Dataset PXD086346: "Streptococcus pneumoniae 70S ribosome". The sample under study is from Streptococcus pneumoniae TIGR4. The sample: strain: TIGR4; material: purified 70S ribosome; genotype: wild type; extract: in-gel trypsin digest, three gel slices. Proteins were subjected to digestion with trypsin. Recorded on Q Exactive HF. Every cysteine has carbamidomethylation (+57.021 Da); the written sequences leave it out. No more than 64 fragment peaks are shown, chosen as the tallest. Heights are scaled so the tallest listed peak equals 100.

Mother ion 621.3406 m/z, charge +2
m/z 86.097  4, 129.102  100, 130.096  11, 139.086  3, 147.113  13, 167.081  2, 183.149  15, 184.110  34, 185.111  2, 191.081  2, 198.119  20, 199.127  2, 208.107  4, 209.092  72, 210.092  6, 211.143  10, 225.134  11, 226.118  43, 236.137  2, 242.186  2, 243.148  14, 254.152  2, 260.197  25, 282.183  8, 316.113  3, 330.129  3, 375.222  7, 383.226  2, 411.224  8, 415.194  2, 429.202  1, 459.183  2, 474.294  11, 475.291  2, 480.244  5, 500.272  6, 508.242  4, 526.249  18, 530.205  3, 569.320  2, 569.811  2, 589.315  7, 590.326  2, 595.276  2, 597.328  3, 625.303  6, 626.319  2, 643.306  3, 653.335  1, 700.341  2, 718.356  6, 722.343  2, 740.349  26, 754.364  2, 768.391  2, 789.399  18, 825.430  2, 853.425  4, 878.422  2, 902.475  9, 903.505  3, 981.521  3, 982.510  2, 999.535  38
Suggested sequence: NKPLAEDVDLK [high, 99%]
Formula: C54H92N14O19; Protein: ATP-dependent zinc metalloprotease FtsH (ftsH, O69076); Order taken from the database: N1-K2
Fragment assignments: 86.097 [imm L/I], 129.102 [y1-H2O], 147.113 [y1], 225.134 [b2-H2O], 226.118 [b2-NH3], 242.186 [y2-H2O], 243.148 [b2], 254.152 [b5-NH3 2+], 260.197 [y2], 282.183 [internal PLA], 316.113 [internal AED], 330.129 [internal DVD], 375.222 [y3], 411.224 [internal PLAE], 474.294 [y4], 500.272 [y9 2+], 526.249 [internal PLAED], 589.315 [y5], 700.341 [y6-H2O], 718.356 [y6], 768.391 [b7], 789.399 [y7], 902.475 [y8], 981.521 [y9-H2O], 982.510 [y9-NH3], 999.535 [y9]